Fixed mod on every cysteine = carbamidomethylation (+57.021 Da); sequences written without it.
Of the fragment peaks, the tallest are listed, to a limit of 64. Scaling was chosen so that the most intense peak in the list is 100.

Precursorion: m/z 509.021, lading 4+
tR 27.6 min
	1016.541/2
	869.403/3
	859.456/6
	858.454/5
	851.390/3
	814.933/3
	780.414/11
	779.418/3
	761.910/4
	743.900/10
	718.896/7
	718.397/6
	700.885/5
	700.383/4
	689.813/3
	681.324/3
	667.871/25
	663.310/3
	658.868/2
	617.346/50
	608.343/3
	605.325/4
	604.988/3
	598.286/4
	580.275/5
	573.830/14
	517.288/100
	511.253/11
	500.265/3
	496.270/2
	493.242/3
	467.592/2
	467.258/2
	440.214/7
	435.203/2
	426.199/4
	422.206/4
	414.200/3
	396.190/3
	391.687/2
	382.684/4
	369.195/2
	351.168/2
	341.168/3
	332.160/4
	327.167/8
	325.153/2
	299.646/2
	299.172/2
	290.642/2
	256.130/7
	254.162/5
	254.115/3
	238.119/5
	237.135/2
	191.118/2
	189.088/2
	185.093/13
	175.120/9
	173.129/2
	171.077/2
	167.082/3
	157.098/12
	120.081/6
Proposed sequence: PSPSAASTTSIPRPQSVGHR
Confidence in the match: 0.99
Next best: none
Modified residues: none | Molecular formula: C85H141N29O29 | Monoisotopic mass: 2032.0450 Da | Cleavages seen: 10 of 19 | Species: Homo sapiens | Order taken from the database: P1-S2, P3-A5, P12-R13, P14-H19
Annotated peaks: {"157.10": "a2", "167.08": "b2-H2O", "171.08": "ST-H2O internal", "175.12": "y1", "185.09": "b2", "189.09": "ST internal", "238.12": "PSA-H2O internal", "254.16": "PR internal", "256.13": "PSA internal", "327.17": "PSAA internal", "351.17": "b4-H2O", "414.20": "PSAAS internal", "422.21": "b5-H2O", "440.21": "b5", "493.24": "b6-H2O", "511.25": "b6", "517.29": "y9(2+)", "573.83": "y10(2+)", "580.28": "b7-H2O", "598.29": "b7", "608.34": "y11-H2O(2+)", "617.35": "y11(2+)", "658.87": "y12-H2O(2+)", "667.87": "y12(2+)", "681.32": "b8-H2O", "718.40": "y13(2+)", "718.90": "y13(2+) isotope", "761.91": "y14(2+)", "780.41": "y7", "869.40": "b10-H2O", "1016.54": "y9-NH3"}

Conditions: The sample originates from Homo sapiens. Peptides were produced with trypsin as the protease. Fragmentation type: HCD.